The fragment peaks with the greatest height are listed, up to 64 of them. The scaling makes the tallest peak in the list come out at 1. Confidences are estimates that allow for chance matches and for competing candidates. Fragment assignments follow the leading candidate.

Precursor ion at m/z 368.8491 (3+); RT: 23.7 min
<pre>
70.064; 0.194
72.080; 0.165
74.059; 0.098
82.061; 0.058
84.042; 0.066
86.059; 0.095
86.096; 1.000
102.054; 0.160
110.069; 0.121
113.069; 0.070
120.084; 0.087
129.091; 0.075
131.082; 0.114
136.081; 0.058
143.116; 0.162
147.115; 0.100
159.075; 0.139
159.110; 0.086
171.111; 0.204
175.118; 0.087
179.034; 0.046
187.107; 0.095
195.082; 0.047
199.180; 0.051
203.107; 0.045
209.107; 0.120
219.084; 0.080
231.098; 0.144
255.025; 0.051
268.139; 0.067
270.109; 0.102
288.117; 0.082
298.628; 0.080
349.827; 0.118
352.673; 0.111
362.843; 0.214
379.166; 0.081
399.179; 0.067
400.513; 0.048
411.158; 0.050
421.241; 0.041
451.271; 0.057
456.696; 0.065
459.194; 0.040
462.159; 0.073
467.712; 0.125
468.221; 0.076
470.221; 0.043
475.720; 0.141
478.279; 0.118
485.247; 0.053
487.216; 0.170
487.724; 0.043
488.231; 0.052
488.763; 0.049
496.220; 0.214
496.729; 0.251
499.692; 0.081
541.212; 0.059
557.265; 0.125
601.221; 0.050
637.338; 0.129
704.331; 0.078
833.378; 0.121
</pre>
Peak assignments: 74.059 = y1 2+, 86.096 = imm L/I, 102.054 = imm E, 110.069 = imm H, 120.084 = imm F, 143.116 = a2, 147.115 = y1, 159.075 = int GT, 171.111 = b2, 231.098 = int TE, 288.117 = int GTE, 352.673 = y6 2+, 362.843 = p-H2O 3+, 411.158 = int SDHA, 459.194 = y8-NH3 2+, 467.712 = y8 2+, 487.216 = y9-H2O 2+, 496.220 = y9 2+, 557.265 = y5, 704.331 = y6, 833.378 = y7
Peptide: LGTEFSDHAK
Estimated confidence: secure, 99%
Other possibilities: -
Molecular formula: C48H73N13O17
Monoisotopic mass: 1103.5247 Da
Error: +0.7 ppm
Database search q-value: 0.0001
Organism: Haloferax mediterranei

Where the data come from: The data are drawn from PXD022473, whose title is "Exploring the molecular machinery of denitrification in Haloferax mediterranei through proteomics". Species of origin: Haloferax mediterranei ATCC 33500. The sample: strain: R-4 (ATCC 33500); material: membrane fraction (detergent micelles); genotype: wild type; treatment: anaerobic with 50 mM nitrate (denitrifying); time: 6 days anaerobic incubation; medium: 20% salt water with 0.5% yeast extract; extract: Triton X-100 solubilised membrane proteins; method: reversed-phase peptide LC, positive ESI QTOF, Auto MS/MS. The digesting enzyme was trypsin. Peptides were fragmented with CID.